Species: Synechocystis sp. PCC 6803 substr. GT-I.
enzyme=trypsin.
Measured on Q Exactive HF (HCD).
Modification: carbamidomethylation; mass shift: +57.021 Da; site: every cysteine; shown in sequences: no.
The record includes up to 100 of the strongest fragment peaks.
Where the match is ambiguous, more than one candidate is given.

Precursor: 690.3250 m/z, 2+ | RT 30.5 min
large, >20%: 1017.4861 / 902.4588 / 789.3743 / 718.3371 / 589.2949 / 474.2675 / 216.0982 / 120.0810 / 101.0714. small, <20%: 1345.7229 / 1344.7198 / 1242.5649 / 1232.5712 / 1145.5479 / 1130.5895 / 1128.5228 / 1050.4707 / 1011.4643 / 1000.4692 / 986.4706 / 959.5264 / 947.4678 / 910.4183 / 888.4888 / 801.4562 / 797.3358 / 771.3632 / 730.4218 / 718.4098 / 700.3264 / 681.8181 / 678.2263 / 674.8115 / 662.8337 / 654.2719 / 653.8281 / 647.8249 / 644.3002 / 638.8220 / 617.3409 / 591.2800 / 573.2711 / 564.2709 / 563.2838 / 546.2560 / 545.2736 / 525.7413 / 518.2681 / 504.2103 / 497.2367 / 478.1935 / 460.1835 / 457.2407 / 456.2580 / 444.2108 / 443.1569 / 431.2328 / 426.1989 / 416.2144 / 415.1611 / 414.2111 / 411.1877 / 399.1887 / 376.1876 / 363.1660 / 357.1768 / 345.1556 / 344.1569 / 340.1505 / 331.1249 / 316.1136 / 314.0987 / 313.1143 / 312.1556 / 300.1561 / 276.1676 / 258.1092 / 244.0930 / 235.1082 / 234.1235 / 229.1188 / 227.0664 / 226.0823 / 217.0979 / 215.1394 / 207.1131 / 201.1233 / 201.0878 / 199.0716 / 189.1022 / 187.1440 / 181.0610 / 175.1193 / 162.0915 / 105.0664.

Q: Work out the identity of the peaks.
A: Q immonium (101.0714), F immonium (120.0810), y1 (175.1193), internal-AQ[Deamidated] (201.0878), internal-DL-CO (201.1233), a2 (207.1131), internal-SQ (216.0982), b2-H2O (217.0979), internal-DL (229.1188), b2 (235.1082), internal-QD (244.0930), y2 (276.1676), internal-DLA (300.1561), internal-SQD-H2O (313.1143), internal-AQ[Deamidated]D (316.1136), internal-SQD (331.1249), b3-H2O (345.1556), internal-QDL (357.1768), b3 (363.1660), internal-SQDL (444.2108), y4-H2O (456.2580), y4-NH3 (457.2407), b4-H2O (460.1835), y4 (474.2675), b4 (478.1935), a5 (563.2838), y10-H2O^2 (564.2709), y10^2 (573.2711), y5 (589.2949), b5 (591.2800), b6-H2O (644.3002), prec-NH3^2 (681.8181), y6-H2O (700.3264), y6 (718.3371), y7-H2O (771.3632), y7 (789.3743), y8 (902.4588), y9 (1017.4861), y10-NH3 (1128.5228), y10 (1145.5479), y11 (1232.5712)

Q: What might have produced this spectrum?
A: FSQDLAQ[Deamidated]DPTTR (0.99)

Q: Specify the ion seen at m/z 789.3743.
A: The peak at m/z 789.3743 is y7: the last 7 residues (AQDPTTR), charge 1+.

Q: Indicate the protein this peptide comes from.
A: Photosystem I P700 chlorophyll a apoprotein A2 (psaB, P29255), residues 8 to 19.